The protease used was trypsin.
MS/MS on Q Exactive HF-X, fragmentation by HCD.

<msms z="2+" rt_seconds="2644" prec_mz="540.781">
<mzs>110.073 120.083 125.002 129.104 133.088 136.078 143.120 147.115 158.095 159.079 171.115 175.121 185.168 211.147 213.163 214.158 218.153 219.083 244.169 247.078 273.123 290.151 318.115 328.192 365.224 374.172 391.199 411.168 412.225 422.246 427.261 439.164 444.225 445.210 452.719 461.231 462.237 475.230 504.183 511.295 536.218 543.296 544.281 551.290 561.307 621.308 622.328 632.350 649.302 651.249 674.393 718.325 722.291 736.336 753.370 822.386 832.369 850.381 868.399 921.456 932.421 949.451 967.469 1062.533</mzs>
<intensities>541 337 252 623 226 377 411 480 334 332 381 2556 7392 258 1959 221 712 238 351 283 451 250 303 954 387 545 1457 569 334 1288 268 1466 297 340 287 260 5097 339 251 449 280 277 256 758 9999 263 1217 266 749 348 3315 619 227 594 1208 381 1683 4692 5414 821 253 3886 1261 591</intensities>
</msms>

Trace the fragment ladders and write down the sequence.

Precursor: m/z 540.781; charge: 2+; neutral mass: 1079.547 Da.

Take water plus a proton (19.018) as the start and read the y series from the C-terminus:
y1 147.115: +128.097 = K
y2 218.153: +71.038 = A
y3 365.224: +147.071 = F
y4 422.246: +57.022 = G
y5 551.290: +129.044 = E
y6 622.328: +71.038 = A
y7 753.370: +131.042 = M
y8 868.399: +115.029 = D
y9 967.469: +99.070 = V
Spacing between the final y ion and MH+: 113.09 = L/I

We read the b series from the N-terminus, starting from a proton (1.007):
b2 213.163: +212.156 = perhaps L/I + V (order unknown)
b3 328.192: +115.029 = D

IVDMAEGFAK matches; calculated mass 1079.532 Da. These steps cannot tell L from I.

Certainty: 99%
Marked peaks: imm F 120.083, y1-H2O+ 129.104, y1+ 147.115, a2+ 185.168, b2+ 213.163, y2+ 218.153, int(DM-CO) 219.083, int(DM) 247.078, int(DMA) 318.115, b3+ 328.192, y3+ 365.224, y4+ 422.246, y9-H2O++ 475.230, y5+ 551.290, y6+ 622.328, y7+ 753.370, y8-H2O+ 850.381, y8+ 868.399, y9-H2O+ 949.451, y9+ 967.469
Probable second peptide in the scan: DADHPLSNVIVATDR, charge 3, m/z 541.62; its peaks: y1+ 175.121, y2+ 290.151, y3+ 391.199, b4+ 439.164, y4+ 462.237, b5+ 536.218, y5+ 561.307, b6+ 649.302, y6+ 674.393, b7+ 736.336, b10+ 1062.533